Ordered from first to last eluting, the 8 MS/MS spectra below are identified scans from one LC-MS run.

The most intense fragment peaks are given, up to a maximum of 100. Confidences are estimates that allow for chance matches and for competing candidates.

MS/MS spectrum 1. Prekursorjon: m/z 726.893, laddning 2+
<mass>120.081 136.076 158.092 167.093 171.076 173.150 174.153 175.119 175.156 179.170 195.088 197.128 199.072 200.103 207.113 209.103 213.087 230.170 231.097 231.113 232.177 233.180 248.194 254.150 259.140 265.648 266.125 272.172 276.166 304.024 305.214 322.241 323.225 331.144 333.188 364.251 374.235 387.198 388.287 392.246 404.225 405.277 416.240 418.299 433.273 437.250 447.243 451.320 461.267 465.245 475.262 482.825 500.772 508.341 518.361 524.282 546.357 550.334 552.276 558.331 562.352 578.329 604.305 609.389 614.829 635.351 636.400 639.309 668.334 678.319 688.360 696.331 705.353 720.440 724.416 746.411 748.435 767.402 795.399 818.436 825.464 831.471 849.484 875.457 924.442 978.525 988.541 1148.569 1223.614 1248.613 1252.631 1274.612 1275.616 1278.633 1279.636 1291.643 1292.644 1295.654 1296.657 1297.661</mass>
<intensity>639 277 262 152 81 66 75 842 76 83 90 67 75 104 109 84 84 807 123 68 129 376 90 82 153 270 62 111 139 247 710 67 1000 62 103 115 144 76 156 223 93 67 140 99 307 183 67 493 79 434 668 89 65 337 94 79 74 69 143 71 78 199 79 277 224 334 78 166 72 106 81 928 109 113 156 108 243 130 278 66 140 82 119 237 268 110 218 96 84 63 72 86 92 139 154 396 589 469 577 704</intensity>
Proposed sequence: [+304.2071]-C[+57.0215]LGLTEAQTR
Confidence: very high
Formula: C54[13C]7H106N16[15N]2O20S; Source protein: Carbamoyl-phosphate synthase [ammonia], mitochondrial (Cps1, P07756)
Fragment assignments: 175.12 [y1], 276.17 [y2], 404.23 [y3], 475.26 [y4], 604.31 [y5], 705.35 [y6], 818.44 [y7], 875.46 [y8], 988.54 [y9], 465.25 [b1], 578.33 [b2], 635.35 [b3], 748.44 [b4], 849.48 [b5], 978.53 [b6], 158.09 [y1-NH3], 259.14 [y2-NH3], 387.20 [y3-NH3], 831.47 [b5-H2O], 437.25 [a1], 550.33 [a2], 720.44 [a4], 305.21 [cleaved tag]

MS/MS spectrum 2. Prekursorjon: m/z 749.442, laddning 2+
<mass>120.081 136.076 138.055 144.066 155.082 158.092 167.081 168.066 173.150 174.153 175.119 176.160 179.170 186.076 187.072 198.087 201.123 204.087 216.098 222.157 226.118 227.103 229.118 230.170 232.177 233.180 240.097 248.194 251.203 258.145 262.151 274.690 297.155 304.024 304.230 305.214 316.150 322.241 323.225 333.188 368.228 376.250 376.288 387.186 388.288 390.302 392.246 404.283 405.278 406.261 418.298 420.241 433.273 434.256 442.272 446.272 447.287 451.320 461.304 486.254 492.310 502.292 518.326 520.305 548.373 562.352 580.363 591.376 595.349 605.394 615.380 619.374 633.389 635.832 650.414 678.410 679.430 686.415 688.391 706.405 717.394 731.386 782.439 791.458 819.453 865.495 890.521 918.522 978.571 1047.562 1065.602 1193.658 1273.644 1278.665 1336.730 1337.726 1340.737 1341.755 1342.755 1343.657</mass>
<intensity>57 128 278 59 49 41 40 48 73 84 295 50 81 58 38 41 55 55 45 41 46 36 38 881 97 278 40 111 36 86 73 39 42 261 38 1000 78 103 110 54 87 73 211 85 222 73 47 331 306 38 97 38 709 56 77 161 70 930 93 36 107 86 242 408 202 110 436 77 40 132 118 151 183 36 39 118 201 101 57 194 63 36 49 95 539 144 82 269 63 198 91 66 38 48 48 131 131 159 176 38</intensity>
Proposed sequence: [+304.2071]-QSLDAVEK[+304.2071]
Confidence: very high
Formula: C53[13C]14H114N12[15N]4O21; Source protein: Carnitine O-palmitoyltransferase 1, liver isoform (Cpt1a, P32198)
Fragment assignments: 451.32 [y1], 580.36 [y2], 679.43 [y3], 865.50 [y5], 978.57 [y6], 1065.60 [y7], 433.27 [b1], 520.31 [b2], 633.39 [b3], 819.45 [b5], 918.52 [b6], 1047.56 [b7], 562.35 [y2-H2O], 502.29 [b2-H2O], 615.38 [b3-H2O], 731.39 [b4-NH3], 405.28 [a1], 492.31 [a2], 605.39 [a3], 791.46 [a5], 890.52 [a6], 316.15 [SLD internal], 387.19 [SLDA internal], 305.21 [cleaved tag]

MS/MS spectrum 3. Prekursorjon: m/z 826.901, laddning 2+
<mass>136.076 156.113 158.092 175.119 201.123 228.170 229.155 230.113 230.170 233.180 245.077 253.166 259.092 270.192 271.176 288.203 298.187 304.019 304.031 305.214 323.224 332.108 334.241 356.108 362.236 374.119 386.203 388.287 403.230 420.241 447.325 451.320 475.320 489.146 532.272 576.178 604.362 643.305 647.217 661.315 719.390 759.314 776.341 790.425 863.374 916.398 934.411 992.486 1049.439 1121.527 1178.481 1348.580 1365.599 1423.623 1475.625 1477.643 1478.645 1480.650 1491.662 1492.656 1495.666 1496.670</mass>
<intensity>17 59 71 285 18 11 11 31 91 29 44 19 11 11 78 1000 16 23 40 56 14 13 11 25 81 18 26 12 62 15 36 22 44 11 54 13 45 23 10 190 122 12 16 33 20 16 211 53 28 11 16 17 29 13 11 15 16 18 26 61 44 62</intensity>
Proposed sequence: [+304.2071]-GIEDASDEEDLR
Confidence: very high
Formula: C61[13C]7H110N16[15N]2O29; Source protein: Protein kinase C and casein kinase substrate in neurons 3 (Pacsin3, A0A8I6AS02)
Fragment assignments: 175.12 [y1], 288.20 [y2], 403.23 [y3], 532.27 [y4], 661.32 [y5], 776.34 [y6], 863.37 [y7], 934.41 [y8], 1049.44 [y9], 1178.48 [y10], 362.24 [b1], 475.32 [b2], 604.36 [b3], 719.39 [b4], 790.43 [b5], 992.49 [b7], 1121.53 [b8], 1365.60 [b10], 158.09 [y1-NH3], 270.19 [y2-H2O], 271.18 [y2-NH3], 386.20 [y3-NH3], 643.31 [y5-H2O], 759.31 [y6-NH3], 916.40 [y8-H2O], 334.24 [a1], 447.33 [a2], 245.08 [ED internal], 259.09 [EE internal], 332.11 [SDE internal], 356.11 [DEE-H2O internal], 374.12 [DEE internal], 489.15 [DEED internal], 305.21 [cleaved tag]

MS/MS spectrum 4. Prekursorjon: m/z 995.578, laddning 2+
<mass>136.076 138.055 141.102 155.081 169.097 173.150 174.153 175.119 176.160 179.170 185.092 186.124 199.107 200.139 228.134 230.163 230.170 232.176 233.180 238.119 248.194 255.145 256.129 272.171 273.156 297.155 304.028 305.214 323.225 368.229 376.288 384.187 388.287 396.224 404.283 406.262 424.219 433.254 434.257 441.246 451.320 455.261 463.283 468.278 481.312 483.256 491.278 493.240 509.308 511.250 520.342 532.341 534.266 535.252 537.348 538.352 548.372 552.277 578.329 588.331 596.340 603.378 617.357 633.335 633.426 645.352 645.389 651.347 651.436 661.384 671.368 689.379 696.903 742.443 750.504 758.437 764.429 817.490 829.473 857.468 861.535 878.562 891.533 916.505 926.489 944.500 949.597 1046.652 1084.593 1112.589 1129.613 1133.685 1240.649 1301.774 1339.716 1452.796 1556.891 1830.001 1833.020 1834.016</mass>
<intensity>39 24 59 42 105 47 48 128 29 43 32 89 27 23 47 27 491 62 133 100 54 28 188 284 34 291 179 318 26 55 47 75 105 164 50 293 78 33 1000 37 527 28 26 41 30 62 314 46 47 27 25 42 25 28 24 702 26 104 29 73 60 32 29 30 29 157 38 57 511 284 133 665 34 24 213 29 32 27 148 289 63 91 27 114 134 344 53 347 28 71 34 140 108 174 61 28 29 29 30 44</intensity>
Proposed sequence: [+304.2071]-EGPTPASPAQVLSK[+304.2071]
Confidence: very high
Formula: C76[13C]14H150N18[15N]4O27; Source protein: Triokinase/FMN cyclase (Tkfc, Q4KLZ6)
Fragment assignments: 451.32 [y1], 538.35 [y2], 651.44 [y3], 750.50 [y4], 878.56 [y5], 949.60 [y6], 1046.65 [y7], 1133.69 [y8], 1301.77 [y10], 1556.89 [y13], 434.26 [b1], 491.28 [b2], 588.33 [b3], 689.38 [b4], 857.47 [b6], 944.50 [b7], 1112.59 [b9], 1240.65 [b10], 1339.72 [b11], 1452.80 [b12], 520.34 [y2-H2O], 633.43 [y3-H2O], 861.54 [y5-NH3], 671.37 [b4-H2O], 926.49 [b7-H2O], 406.26 [a1], 463.28 [a2], 661.38 [a4], 829.47 [a6], 916.51 [a7], 1084.59 [a9], 141.10 [PA-CO internal], 155.08 [GP internal], 169.10 [PA internal], 185.09 [SP internal], 199.11 [PT internal], 200.14 [QV-CO internal], 228.13 [QV internal], 238.12 [GPT-H2O internal], 256.13 [GPT internal], 297.16 [PAQ internal], 384.19 [SPAQ internal], 396.22 [PAQV internal], 424.22 [PASPA internal], 509.31 [PAQVL internal], 552.28 [PASPAQ internal], 596.34 [PAQVLS internal], 305.21 [cleaved tag]

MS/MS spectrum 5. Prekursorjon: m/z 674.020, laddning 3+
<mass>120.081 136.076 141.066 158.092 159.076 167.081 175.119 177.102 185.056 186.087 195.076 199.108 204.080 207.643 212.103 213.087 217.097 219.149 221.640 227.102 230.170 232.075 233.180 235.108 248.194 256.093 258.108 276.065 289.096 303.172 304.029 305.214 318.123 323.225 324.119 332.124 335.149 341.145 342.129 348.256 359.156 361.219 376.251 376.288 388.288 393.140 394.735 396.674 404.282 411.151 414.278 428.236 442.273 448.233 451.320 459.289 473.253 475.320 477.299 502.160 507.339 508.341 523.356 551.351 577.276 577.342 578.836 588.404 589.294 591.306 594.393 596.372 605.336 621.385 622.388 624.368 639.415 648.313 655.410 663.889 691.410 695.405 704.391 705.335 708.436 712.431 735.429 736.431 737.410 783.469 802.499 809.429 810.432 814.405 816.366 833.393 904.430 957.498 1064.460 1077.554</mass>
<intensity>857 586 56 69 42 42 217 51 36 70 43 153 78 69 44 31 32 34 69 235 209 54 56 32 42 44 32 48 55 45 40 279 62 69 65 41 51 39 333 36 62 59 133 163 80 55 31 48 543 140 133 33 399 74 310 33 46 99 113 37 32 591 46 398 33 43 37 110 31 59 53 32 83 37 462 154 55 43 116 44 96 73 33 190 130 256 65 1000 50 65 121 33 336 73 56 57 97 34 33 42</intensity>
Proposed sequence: [+304.2071]-VFANPEDC[+57.0215]AGFGK[+304.2071]
Confidence: very high
Formula: C78[13C]14H140N18[15N]4O26S; Source protein: Microsomal glutathione S-transferase 1 (Mgst1, P08011)
Fragment assignments: 451.32 [y1], 508.34 [y2], 655.41 [y3], 712.43 [y4], 783.47 [y5], 404.28 [b1], 551.35 [b2], 622.39 [b3], 736.43 [b4], 1077.55 [b7], 695.41 [y4-NH3], 376.29 [a1], 523.36 [a2], 594.39 [a3], 708.44 [a4], 158.09 [AN-CO internal], 186.09 [AN internal], 199.11 [PE-CO internal], 204.08 [C[+57.0215]A-CO internal], 212.10 [NP internal], 227.10 [PE internal], 232.08 [C[+57.0215]A internal], 276.07 [DC[+57.0215] internal], 289.10 [C[+57.0215]AG internal], 324.12 [PED-H2O internal], 341.15 [NPE internal], 342.13 [PED internal], 502.16 [PEDC[+57.0215] internal], 120.08 [imm(F)], 305.21 [cleaved tag]

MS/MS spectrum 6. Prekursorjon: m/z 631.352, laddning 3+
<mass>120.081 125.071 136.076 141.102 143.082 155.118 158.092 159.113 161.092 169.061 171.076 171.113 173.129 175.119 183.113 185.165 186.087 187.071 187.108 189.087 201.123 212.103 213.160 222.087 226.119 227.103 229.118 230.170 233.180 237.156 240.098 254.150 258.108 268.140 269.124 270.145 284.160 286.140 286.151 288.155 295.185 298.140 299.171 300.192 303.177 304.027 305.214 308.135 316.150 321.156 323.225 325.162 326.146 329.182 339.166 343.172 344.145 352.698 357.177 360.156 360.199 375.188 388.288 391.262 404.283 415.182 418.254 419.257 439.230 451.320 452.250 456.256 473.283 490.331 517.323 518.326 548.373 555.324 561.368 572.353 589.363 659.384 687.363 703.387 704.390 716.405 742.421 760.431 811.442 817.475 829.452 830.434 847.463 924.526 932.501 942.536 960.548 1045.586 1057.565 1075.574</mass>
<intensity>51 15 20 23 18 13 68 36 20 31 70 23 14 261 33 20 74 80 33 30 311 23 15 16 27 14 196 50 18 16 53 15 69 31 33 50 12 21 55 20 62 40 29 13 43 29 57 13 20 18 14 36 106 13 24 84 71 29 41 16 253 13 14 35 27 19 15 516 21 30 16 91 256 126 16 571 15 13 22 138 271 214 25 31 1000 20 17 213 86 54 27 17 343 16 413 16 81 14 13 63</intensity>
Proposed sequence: [+304.2071]-NVADIDLSTSVLGQR
Confidence: very high
Formula: C74[13C]7H139N21[15N]2O28; Source protein: 2-Hydroxyacid oxidase 1 (Hao1, B0BNF9)
Fragment assignments: 175.12 [y1], 303.18 [y2], 360.20 [y3], 473.28 [y4], 572.35 [y5], 659.38 [y6], 760.43 [y7], 847.46 [y8], 960.55 [y9], 1075.57 [y10], 419.26 [b1], 518.33 [b2], 589.36 [b3], 704.39 [b4], 817.48 [b5], 932.50 [b6], 1045.59 [b7], 158.09 [y1-NH3], 286.15 [y2-NH3], 343.17 [y3-NH3], 456.26 [y4-NH3], 555.32 [y5-NH3], 742.42 [y7-H2O], 829.45 [y8-H2O], 830.43 [y8-NH3], 942.54 [y9-H2O], 1057.57 [y10-H2O], 687.36 [b4-NH3], 391.26 [a1], 490.33 [a2], 561.37 [a3], 159.11 [SV-CO internal], 161.09 [ST-CO internal], 171.08 [ST-H2O internal], 171.11 [VA internal], 173.13 [LS-CO internal], 183.11 [LS-H2O internal], 185.17 [VL-CO internal], 186.09 [GQ internal], 187.07 [AD internal], 187.11 [SV internal], 189.09 [ST internal], 201.12 [LS internal], 213.16 [VL internal], 229.12 [DI internal], 270.15 [TSV-H2O internal], 286.14 [VAD internal], 288.16 [TSV internal], 298.14 [DLS-H2O internal], 299.17 [LGQ internal], 300.19 [SVL internal], 316.15 [DLS internal], 344.15 [DID internal], 375.19 [STSV internal], 415.18 [ADID internal], 305.21 [cleaved tag]

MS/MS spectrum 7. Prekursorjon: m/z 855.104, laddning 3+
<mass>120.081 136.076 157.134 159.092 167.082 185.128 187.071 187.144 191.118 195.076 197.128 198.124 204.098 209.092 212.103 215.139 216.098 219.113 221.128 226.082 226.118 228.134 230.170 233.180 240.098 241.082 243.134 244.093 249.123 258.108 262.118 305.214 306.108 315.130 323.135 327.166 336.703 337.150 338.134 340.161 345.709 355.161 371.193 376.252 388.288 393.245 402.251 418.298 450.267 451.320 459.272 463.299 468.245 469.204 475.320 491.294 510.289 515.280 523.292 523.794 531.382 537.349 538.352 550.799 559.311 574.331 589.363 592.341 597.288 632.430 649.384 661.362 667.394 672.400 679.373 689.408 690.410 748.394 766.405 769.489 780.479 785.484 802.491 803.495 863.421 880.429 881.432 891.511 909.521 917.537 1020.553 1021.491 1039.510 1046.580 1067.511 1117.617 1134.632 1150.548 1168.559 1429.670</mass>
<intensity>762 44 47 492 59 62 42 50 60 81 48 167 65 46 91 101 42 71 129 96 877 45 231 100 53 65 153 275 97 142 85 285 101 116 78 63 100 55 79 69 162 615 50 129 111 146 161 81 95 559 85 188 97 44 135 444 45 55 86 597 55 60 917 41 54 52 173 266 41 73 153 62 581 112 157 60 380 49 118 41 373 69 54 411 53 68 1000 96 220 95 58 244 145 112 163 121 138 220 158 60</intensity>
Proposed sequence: [+304.2071]-WTSSDWTFNPQELESK[+304.2071]
Confidence: very high
Formula: C104[13C]14H173N23[15N]4O36; Source protein: Kynurenine--oxoglutarate transaminase 3 (Kyat3, Q58FK9)
Fragment assignments: 451.32 [y1], 538.35 [y2], 667.39 [y3], 780.48 [y4], 909.52 [y5], 1134.63 [y7], 491.29 [b1], 592.34 [b2], 679.37 [b3], 766.41 [b4], 881.43 [b5], 1067.51 [b6], 1168.56 [b7], 1429.67 [b9], 649.38 [y3-H2O], 891.51 [y5-H2O], 1020.55 [y6-NH3], 510.29 [y6-H2O 2+], 559.31 [y7-NH3 2+], 574.33 [b2-H2O], 661.36 [b3-H2O], 748.39 [b4-H2O], 863.42 [b5-H2O], 1150.55 [b7-H2O], 463.30 [a1], 1039.51 [a6], 198.12 [PQ-CO internal], 212.10 [NP internal], 215.14 [EL-CO internal], 221.13 [TF-CO internal], 226.12 [PQ internal], 240.10 [QE-H2O internal], 243.13 [EL internal], 249.12 [TF internal], 258.11 [QE internal], 262.12 [FN internal], 337.15 [PQE-H2O internal], 340.16 [NPQ internal], 355.16 [PQE internal], 371.19 [QEL internal], 468.25 [PQEL internal], 469.20 [NPQE internal], 597.29 [PQELE internal], 120.08 [imm(F)], 159.09 [imm(W)], 305.21 [cleaved tag]

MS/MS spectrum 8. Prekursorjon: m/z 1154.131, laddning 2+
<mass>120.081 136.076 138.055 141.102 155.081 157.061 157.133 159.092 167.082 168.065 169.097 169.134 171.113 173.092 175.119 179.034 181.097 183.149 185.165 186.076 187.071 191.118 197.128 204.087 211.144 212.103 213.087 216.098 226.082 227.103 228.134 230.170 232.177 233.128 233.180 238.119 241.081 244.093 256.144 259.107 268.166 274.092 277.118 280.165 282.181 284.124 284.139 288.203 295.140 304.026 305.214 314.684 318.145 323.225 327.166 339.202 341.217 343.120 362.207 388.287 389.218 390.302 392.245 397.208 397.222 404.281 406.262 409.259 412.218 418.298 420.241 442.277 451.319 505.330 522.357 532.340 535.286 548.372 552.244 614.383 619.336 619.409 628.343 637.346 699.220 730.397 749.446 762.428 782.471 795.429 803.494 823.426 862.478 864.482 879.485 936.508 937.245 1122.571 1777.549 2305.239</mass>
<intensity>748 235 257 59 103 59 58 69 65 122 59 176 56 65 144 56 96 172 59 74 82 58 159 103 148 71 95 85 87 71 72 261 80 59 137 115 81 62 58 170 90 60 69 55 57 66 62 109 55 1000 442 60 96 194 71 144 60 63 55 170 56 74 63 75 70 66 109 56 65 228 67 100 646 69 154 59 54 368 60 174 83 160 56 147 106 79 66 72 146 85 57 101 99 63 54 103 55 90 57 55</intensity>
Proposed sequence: [+304.2071]-SGSTWIGEIVDMIYK[+304.2071]
Confidence: high
Formula: C93[13C]14H169N19[15N]4O30S; Source protein: Sulfotransferase 1E1 (Sult1e1, P52844)
Fragment assignments: 451.32 [y1], 614.38 [y2], 392.25 [b1], 637.35 [b4], 823.43 [b5], 936.51 [b6], 1122.57 [b8], 619.34 [b4-H2O], 795.43 [a5], 136.08 [imm(Y)], 159.09 [imm(W)], 305.21 [cleaved tag]

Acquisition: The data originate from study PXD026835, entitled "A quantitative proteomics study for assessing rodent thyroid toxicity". Source organism: Rattus norvegicus. Sample conditions: strain: Wistar (RjHan:WI), male; material: liver; fraction: 2. Protease used: trypsin. Mass spectrometer Q Exactive HF, fragmentation HCD.